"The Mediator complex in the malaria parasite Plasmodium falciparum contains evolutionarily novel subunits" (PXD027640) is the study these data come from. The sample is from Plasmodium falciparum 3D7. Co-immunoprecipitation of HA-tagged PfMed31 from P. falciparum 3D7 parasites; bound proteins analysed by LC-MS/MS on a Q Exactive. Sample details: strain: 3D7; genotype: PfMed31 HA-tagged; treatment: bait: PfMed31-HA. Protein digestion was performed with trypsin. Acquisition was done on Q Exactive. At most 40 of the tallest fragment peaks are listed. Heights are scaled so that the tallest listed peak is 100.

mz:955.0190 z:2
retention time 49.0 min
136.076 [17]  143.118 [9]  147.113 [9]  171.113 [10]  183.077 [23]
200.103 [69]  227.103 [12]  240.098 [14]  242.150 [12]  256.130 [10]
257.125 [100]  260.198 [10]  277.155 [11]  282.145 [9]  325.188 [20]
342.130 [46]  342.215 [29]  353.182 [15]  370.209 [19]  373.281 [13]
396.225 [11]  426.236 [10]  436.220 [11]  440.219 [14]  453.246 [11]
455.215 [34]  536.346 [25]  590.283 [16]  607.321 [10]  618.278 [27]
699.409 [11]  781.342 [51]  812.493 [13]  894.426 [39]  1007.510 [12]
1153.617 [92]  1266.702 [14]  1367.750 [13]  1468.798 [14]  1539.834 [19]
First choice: unknown
Observed mass: 1908.023 Da